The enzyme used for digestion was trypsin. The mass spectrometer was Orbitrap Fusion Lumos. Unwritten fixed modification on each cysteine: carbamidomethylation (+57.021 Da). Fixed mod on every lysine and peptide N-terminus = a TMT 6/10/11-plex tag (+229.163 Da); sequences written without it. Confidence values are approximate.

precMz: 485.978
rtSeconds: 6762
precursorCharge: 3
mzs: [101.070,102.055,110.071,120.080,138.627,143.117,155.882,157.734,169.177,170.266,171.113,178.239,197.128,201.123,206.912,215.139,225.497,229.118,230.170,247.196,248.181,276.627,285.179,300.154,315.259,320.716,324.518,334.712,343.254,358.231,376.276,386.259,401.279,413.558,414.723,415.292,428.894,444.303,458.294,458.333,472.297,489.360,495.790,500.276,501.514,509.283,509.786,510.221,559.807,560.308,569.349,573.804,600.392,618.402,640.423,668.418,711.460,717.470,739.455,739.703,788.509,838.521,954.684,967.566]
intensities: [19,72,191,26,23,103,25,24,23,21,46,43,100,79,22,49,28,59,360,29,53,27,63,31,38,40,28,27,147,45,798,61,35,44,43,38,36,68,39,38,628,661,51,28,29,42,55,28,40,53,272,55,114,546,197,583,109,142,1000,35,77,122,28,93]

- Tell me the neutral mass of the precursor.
  Using (m/z − 1.00728) × 3, the mass is 1454.912 Da.

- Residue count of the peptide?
  Length: 9 residues.

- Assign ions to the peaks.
  376.28 = y1 +K, 489.36 = y2 +L, 618.40 = y3 +E, 717.47 = y4 +V, 788.51 = y5 +A, 343.25 = b1 +L, 472.30 = b2 +E, 569.35 = b3 +P, 668.42 = b4 +V, 739.46 = b5 +A, 838.52 = b6 +V, 967.57 = b7 +E, 600.39 = y3-H2O, 315.26 = a1, 444.30 = a2, 640.42 = a4, 711.46 = a5, 143.12 = VA-CO internal, 171.11 = VA internal, 197.13 = PV internal, 201.12 = VE-CO internal, 229.12 = VE internal, 300.15 = AVE internal, 102.06 = imm(E), 230.17 = tag ion

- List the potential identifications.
  LEPVAVELK (confidence 0.99)

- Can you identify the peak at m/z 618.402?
  m/z 618.402 is y3: the last 3 residues (ELK), charge 1+.

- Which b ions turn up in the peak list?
  b1, b2, b3, b4, b5, b6 and b7.

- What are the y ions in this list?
  y1, y2, y3, y4 and y5.

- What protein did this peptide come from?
  Phosphoglycerate kinase (PGK1, A0ABI7VS88), residues 78 to 86.